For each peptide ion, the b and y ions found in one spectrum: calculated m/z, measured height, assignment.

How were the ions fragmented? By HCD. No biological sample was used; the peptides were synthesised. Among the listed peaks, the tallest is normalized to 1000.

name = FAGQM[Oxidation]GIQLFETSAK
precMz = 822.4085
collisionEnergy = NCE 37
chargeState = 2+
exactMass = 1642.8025
m/e, norm. int., label
147.113, 518, y1
218.150, 320, y2
219.113, 1000, b2
276.134, 233, b3
305.182, 586, y3
404.193, 172, b4
406.230, 974, y4
535.272, 637, y5
682.341, 958, y6
795.425, 744, y7
923.483, 841, y8
1036.567, 263, y9
1093.589, 799, y10
1240.624, 167, y11

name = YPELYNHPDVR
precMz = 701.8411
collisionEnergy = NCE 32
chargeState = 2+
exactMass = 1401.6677
m/e, norm. int., label
175.119, 97, y1
261.123, 128, b2
274.187, 1000, y2
312.167, 10, y5++
369.188, 15, y6++
389.214, 26, y3
390.166, 188, b3
450.720, 21, y7++
486.267, 271, y4
503.250, 88, b4
507.262, 72, y8++
565.251, 5, b9++
571.783, 49, y9++
620.309, 413, y10++
623.326, 161, y5
666.313, 22, b5
737.369, 233, y6
780.356, 21, b6
900.432, 337, y7
917.415, 72, b7
1013.516, 182, y8
1129.495, 122, b9
1142.559, 205, y9
1239.612, 51, y10

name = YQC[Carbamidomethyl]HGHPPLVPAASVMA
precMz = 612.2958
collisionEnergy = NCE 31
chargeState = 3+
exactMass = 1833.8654
m/e, norm. int., label
221.095, 645, y2
292.129, 86, b2
452.160, 39, b3
489.206, 68, b8++
589.219, 44, b4
595.282, 122, b10++
643.809, 976, b11++
646.240, 29, b5
679.327, 1000, b12++
714.846, 636, b13++
758.362, 334, b14++
783.299, 436, b6
807.896, 49, b15++
880.352, 40, b7
977.405, 28, b8
1286.610, 33, b11

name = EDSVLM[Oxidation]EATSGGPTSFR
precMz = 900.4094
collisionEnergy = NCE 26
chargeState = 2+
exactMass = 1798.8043
m/e, norm. int., label
175.119, 112, y1
245.077, 55, b2
322.187, 242, y2
332.109, 210, b3
409.219, 206, y3
431.177, 233, b4
510.267, 29, y4
544.261, 190, b5
607.320, 311, y5
628.782, 97, y12++
664.341, 350, y6
685.324, 361, y13++
691.297, 167, b6
721.363, 729, y7
734.859, 52, y14++
778.375, 79, y15++
808.395, 827, y8
820.339, 151, b7
891.376, 432, b8
909.442, 1000, y9
980.480, 820, y10
992.424, 102, b9
1079.456, 39, b10
1109.522, 773, y11
1136.478, 43, b11
1256.558, 729, y12
1369.642, 436, y13
1391.599, 33, b14

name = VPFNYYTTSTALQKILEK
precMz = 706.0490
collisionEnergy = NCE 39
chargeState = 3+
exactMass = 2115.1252
m/e, norm. int., label
147.113, 1000, y1
197.128, 688, b2
276.155, 620, y2
344.197, 125, b3
389.239, 890, y3
436.284, 119, y7++
458.240, 256, b4
471.803, 82, y8++
502.324, 632, y4
522.327, 99, y9++
565.843, 68, y10++
616.366, 93, y11++
621.303, 511, b5
630.419, 824, y5
666.890, 124, y12++
748.422, 103, y13++
758.477, 570, y6
784.366, 258, b6
829.954, 52, y14++
871.561, 505, y7
885.414, 123, b7
942.598, 418, y8
1043.646, 289, y9
1130.678, 320, y10
1231.726, 302, y11
1332.773, 233, y12
1495.837, 96, y13

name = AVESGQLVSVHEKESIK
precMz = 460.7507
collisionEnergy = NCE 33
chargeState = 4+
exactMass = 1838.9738
m/e, norm. int., label
147.113, 292, y1
171.113, 357, b2
260.197, 67, y2
300.155, 119, b3
347.229, 126, y3
387.187, 94, b4
435.738, 780, y7++
444.209, 72, b5
476.271, 102, y4
485.272, 214, y8++
528.788, 1000, y9++
572.267, 140, b6
578.322, 730, y10++
604.366, 132, y5
634.864, 302, y11++
685.352, 53, b7
727.404, 45, y13++
733.409, 287, y6
770.920, 38, y14++
870.468, 336, y7
969.536, 63, y8
970.520, 39, b10
1056.568, 193, y9
1155.637, 31, y10

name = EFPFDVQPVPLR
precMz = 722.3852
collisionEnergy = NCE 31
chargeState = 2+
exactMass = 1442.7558
m/e, norm. int., label
175.119, 65, y1
277.118, 77, b2
288.203, 8, y2
374.171, 14, b3
385.256, 311, y3
484.324, 30, y4
581.377, 1000, y5
584.330, 424, y10++
657.864, 27, y11++
709.436, 417, y6
735.335, 22, b6
808.504, 262, y7
863.393, 9, b7
923.531, 355, y8
1070.599, 184, y9
1167.652, 331, y10

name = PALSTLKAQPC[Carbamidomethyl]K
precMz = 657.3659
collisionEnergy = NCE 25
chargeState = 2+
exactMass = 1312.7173
m/e, norm. int., label
147.113, 114, y1
169.097, 577, b2
282.181, 448, b3
307.143, 92, y2
369.213, 157, b4
404.196, 1000, y3
470.261, 119, b5
473.263, 31, y8++
516.779, 79, y9++
532.255, 98, y4
573.321, 839, y10++
583.345, 127, b6
584.313, 130, b11++
603.292, 356, y5
608.840, 436, y11++
711.440, 181, b7
731.387, 381, y6
782.477, 179, b8
844.471, 298, y7
910.536, 787, b9
945.519, 318, y8
1007.588, 29, b10
1032.551, 671, y9
1145.635, 241, y10
1167.619, 83, b11
1216.672, 74, y11

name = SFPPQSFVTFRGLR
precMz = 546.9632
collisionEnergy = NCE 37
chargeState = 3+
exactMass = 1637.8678
m/e, norm. int., label
175.119, 83, y1
235.108, 55, b2
288.203, 7, y2
332.160, 4, b3
345.224, 28, y3
375.224, 20, y6++
424.759, 18, y7++
498.293, 40, y8++
541.809, 236, y9++
557.272, 19, b5
605.838, 282, y10++
654.365, 1000, y11++
702.891, 364, y12++
749.442, 19, y6
848.510, 14, y7
1082.611, 18, y9

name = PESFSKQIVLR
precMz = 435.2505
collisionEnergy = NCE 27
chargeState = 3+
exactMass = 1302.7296
m/e, norm. int., label
175.119, 232, y1
194.139, 29, y3++
227.103, 386, b2
250.681, 14, y4++
288.203, 267, y2
314.135, 179, b3
314.711, 56, y5++
338.669, 30, b6++
378.758, 81, y6++
387.271, 706, y3
402.698, 143, b7++
422.274, 159, y7++
459.240, 65, b8++
461.203, 89, b4
495.808, 143, y8++
500.355, 1000, y4
508.774, 7, b9++
539.324, 829, y9++
548.235, 114, b5
603.846, 616, y10++
628.414, 557, y5
676.330, 208, b6
756.509, 57, y6
804.389, 32, b7
843.541, 99, y7
917.473, 8, b8
990.609, 11, y8
1016.541, 3, b9